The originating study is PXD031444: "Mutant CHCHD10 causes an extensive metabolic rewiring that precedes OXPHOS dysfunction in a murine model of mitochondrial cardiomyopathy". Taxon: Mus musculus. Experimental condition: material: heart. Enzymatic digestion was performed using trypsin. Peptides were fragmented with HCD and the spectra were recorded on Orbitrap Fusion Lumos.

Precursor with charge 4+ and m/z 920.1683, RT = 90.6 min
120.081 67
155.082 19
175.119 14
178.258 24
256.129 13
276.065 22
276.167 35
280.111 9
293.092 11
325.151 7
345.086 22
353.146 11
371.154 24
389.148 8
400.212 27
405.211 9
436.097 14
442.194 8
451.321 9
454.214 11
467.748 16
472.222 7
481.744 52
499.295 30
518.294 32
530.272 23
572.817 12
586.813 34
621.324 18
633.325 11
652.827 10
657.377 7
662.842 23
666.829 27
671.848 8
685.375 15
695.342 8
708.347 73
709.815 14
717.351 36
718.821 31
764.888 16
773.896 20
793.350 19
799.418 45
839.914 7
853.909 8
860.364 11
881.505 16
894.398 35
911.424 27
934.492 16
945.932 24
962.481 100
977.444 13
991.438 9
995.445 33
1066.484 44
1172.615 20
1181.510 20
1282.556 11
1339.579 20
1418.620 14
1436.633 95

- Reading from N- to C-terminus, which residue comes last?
  R (arginine).

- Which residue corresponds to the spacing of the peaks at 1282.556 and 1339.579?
  The gap amounts to 57.023; the matching residue is glycine (G) at residue mass 57.021.

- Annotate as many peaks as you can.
  175.12 → y1 +R
276.17 → y2 +T
405.21 → y3 +E
518.29 → y4 +L
633.33 → y5 +D
793.35 → y6 +C(+57.02)
894.40 → y7 +T
995.45 → y8 +T
1066.48 → y9 +A
1181.51 → y10 +D
1282.56 → y11 +T
1339.58 → y12 +G
1436.63 → y13 +P
718.82 → y13++
499.30 → b2 +(+304.21)-GH
685.38 → b3 +W
799.42 → b4 +N
400.21 → b4++
962.48 → b5 +Y
481.74 → b5++
530.27 → b6++ +P
1172.62 → b7 +L
586.81 → b7++
666.83 → b8++ +C(+57.02)
717.35 → b9++ +T
773.90 → b10++ +L
853.91 → b11++ +C(+57.02)
911.42 → b12++ +D
991.44 → b13++ +C(+57.02)
977.44 → y8-H2O
1418.62 → y13-H2O
709.82 → y13-H2O++
708.35 → b9-H2O++
764.89 → b10-H2O++
657.38 → a3
934.49 → a5
155.08 → internal PG
256.13 → internal PGT
276.07 → internal C(+57.02)D
371.15 → internal PGTD
389.15 → internal LC(+57.02)D
436.10 → internal C(+57.02)DC(+57.02)
442.19 → internal PGTDA
472.22 → internal PLC(+57.02)T
120.08 → imm. F

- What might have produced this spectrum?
  (+304.21)-GHWNYPLC(+57.02)TLC(+57.02)DC(+57.02)FLPGTDATTC(+57.02)DLETR
Estimated confidence: high

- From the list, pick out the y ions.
  y1, y2, y3, y4, y5, y6, y7, y8, y9, y10, y11, y12 and y13.

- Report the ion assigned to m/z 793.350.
  That peak, m/z 793.350, is y6: the last 6 residues (CDLETR), charge 1+.

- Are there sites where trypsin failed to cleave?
  Zero.

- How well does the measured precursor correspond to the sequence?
  The calculated m/z comes out at 920.1668, for an error of +1.7 ppm.